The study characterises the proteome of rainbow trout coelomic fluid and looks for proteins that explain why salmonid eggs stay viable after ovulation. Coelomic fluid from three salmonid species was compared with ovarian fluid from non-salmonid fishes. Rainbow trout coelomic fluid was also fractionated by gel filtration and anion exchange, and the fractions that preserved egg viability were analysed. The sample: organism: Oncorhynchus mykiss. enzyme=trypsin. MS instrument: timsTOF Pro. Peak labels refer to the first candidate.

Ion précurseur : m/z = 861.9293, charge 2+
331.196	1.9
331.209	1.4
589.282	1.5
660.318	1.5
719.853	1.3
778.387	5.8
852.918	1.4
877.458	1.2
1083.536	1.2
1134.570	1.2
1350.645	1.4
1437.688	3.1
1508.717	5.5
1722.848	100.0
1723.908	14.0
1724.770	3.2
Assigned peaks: y3 at 331.196 | y6 at 778.387 | y7 at 877.458 | y9 at 1134.570 | y11 at 1350.645 | y12 at 1437.688 | y13 at 1508.717 | b6 at 589.282 | b7 at 660.318 | precursor-H2O++ at 852.918 | precursor at 1722.848
Ranking:
1. TLASSEAWVHFYPSK [99%]
Molecular formula: C81H115N19O23; Calculated mass: 1721.8413 Da; Cleavages seen: 8 of 14; Order not fixed by the main ion series: T1-L2, S5-E6, H10-Y12, P13-K15